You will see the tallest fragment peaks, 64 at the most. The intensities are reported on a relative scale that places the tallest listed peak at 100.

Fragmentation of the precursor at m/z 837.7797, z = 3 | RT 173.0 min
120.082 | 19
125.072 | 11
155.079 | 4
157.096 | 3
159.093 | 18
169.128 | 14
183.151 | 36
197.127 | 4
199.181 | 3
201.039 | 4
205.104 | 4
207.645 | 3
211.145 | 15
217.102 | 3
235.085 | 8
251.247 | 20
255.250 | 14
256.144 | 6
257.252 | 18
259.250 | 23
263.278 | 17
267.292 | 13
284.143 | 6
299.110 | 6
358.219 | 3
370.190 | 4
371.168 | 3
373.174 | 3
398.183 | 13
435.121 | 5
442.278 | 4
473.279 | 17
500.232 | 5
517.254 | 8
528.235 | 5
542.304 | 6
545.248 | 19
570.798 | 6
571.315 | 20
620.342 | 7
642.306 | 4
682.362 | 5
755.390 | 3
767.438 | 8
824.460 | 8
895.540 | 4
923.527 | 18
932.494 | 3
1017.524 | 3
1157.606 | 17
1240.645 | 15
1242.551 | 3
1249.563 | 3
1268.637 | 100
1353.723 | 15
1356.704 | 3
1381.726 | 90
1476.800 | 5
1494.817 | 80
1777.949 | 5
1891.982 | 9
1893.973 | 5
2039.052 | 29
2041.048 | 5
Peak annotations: 120.082 is Imm-F; 157.096 is int(VG); 159.093 is Imm-W; 183.151 is int(IP-CO); 197.127 is int(PV); 211.145 is int(IP); 358.219 is y3-H2O; 398.183 is int(PWN); 442.278 is b1; 473.279 is y4; 545.248 is int(PWNF); 570.798 is b8++; 571.315 is b2; 620.342 is y5; 642.306 is int(PWNFP); 682.362 is b10-H2O++; 755.390 is int(PWNFPL); 767.438 is b4; 824.460 is b5; 923.527 is b6; 1017.524 is y8; 1240.645 is a9; 1268.637 is b9; 1353.723 is a10; 1381.726 is b10; 1476.800 is b11-H2O; 1494.817 is b11; 1777.949 is b13; 1891.982 is b14; 2039.052 is b15
Candidates, best first:
#1 (+304.21)-HEPVGVC(+57.02)GQIIPWNFPLLM: 0.99
Modified residues: a TMTpro tag on the N-terminus and carbamidomethylation on C7
Elemental formula: C111[13C]7H180N26[15N]2O28S2
Calculated monoisotopic mass: 2510.3139 Da
Share of listed intensity explained: 69%
Backbone bonds with an ion: 12 of 18
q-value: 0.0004
Observed mass: 2510.317 Da

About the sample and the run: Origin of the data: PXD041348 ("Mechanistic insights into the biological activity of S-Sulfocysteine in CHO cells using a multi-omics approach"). The sample analysed here came from Cricetulus griseus. Sample conditions: run type: fraction series; strain: CHO-K1 GS; material: cells; extract: tryptic peptides, high pH reversed-phase fraction; fraction: fraction 4. The enzyme used for digestion was trypsin. For these measurements the instrument was timsTOF Pro.